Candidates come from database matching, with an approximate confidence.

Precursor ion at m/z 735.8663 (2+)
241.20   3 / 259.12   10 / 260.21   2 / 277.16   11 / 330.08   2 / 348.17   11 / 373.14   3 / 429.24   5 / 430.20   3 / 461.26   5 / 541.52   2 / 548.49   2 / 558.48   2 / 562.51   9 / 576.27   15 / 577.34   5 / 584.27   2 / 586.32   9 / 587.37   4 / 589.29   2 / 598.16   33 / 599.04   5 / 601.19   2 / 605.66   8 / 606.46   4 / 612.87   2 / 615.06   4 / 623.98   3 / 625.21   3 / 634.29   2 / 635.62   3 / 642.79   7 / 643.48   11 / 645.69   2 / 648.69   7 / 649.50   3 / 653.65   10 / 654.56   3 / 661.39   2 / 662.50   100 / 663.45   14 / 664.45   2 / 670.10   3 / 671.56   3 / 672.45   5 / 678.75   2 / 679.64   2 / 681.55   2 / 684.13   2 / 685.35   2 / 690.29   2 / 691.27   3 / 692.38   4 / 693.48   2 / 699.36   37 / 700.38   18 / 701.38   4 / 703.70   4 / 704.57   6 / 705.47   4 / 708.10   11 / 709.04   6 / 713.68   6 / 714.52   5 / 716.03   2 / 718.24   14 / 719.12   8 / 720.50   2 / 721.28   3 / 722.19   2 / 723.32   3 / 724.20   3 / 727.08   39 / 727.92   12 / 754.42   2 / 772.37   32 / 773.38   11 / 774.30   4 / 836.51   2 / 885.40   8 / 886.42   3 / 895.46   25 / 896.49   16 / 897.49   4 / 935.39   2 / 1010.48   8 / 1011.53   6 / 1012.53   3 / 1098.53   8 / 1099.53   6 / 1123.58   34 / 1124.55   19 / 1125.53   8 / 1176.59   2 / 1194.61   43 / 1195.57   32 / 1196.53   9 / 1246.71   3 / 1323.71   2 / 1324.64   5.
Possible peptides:
1) DAWGRLPVDLAEE (very high, 99%)
PTMs: none | Chemical formula: C65H99N17O22 | Mass error: +2.0 ppm | Neutral mass: 1469.718 Da | Termini: one end was not made by the enzyme | Order taken from the database: D1-A2, P7-V8
Matched peaks: 259.12 -> y2-H2O+; 277.16 -> y2+; 348.17 -> y3+; 373.14 -> b3+; 430.20 -> b4+; 461.26 -> y4+; 562.51 -> b10++; 576.27 -> y5+; 577.34 -> y5+ 13C; 586.32 -> b5+; 587.37 -> b5+ 13C; 598.16 -> b11++; 642.79 -> y11++; 662.50 -> b12++; 699.36 -> b6+; 700.38 -> b6+ 13C; 727.08 -> prec-H2O++; 754.42 -> y7-H2O+; 772.37 -> y7+; 773.38 -> y7+ 13C; 885.40 -> y8+; 886.42 -> y8+ 13C; 895.46 -> b8+; 896.49 -> b8+ 13C; 1010.48 -> b9+; 1098.53 -> y10+; 1099.53 -> y10+ 13C; 1123.58 -> b10+; 1124.55 -> b10+ 13C; 1176.59 -> b11-H2O+; 1194.61 -> b11+; 1195.57 -> b11+ 13C; 1323.71 -> b12+

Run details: Recorded for this sample: run type: standard; material: synthetic tryptic peptide pool. Acquisition: CID on Orbitrap Fusion ETD. Fragment tolerance: 0.5 m/z. Material: synthetic peptides.